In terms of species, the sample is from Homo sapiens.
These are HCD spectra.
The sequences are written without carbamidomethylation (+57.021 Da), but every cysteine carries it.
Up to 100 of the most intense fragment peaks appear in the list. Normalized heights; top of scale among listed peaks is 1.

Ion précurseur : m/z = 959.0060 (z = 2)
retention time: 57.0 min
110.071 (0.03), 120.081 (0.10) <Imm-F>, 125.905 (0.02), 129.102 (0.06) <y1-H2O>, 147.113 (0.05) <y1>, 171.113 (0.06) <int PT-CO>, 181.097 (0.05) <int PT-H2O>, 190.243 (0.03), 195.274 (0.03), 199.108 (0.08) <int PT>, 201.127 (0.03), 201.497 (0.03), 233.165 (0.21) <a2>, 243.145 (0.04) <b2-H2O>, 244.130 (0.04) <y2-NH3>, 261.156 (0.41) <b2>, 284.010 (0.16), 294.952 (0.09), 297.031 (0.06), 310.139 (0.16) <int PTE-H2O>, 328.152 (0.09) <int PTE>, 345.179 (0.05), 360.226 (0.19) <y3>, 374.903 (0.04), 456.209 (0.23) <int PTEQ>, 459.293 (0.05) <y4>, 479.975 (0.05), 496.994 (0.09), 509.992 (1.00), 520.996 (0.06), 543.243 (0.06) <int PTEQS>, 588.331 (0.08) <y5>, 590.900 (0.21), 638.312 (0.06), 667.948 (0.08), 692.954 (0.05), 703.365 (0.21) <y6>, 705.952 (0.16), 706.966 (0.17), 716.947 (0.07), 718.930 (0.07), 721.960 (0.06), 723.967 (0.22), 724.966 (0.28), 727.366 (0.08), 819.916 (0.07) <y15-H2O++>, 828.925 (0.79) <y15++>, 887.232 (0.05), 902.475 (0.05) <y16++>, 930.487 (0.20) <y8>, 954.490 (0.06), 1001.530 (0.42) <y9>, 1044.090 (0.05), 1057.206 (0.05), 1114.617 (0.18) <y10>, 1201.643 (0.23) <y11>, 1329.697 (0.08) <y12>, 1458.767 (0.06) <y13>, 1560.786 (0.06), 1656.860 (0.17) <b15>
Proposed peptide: LFPTEQSLANIDEVVNK
Assignment confidence: 99%
Modifications: none
Molecular formula: C85H137N21O29
Error: +4.3 ppm
Bonds covered: 14 of 16
Order taken from the database: P3-T4, N10-I11